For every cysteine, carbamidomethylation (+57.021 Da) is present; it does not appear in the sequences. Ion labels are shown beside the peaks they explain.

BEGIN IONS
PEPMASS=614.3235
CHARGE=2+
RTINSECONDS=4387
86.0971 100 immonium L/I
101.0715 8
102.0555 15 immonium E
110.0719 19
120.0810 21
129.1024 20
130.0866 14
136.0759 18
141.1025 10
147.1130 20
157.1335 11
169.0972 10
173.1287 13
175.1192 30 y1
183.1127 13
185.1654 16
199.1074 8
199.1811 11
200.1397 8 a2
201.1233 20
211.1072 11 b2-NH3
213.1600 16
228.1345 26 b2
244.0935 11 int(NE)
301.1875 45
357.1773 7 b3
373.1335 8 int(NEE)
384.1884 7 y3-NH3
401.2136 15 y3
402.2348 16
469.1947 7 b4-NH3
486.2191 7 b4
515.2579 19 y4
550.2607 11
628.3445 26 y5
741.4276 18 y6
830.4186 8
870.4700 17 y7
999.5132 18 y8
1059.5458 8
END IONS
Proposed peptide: INEEIINPER via the M+1 peak
Conf.: probable, 90%
Modified residues: none | Molecular formula: C52H87N15O19 | Calculated mass: 1225.6303 Da | Precursor neutral mass: 1226.632 Da (M+1 peak) | Order not fixed by the main ion series: I1-N2, P8-E9

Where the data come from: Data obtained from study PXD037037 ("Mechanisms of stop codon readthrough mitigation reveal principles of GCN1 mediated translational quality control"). Organisms in this study: Caenorhabditis elegans and Homo sapiens. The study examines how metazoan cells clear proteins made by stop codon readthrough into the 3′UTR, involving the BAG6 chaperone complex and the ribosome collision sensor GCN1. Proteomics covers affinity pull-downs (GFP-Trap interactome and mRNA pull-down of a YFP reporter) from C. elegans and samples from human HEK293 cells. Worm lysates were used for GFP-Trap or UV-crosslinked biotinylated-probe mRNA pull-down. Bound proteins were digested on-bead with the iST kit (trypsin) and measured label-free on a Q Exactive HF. The enzyme used for digestion was trypsin. Peptides were fragmented with HCD and the spectra were recorded on Q Exactive HF.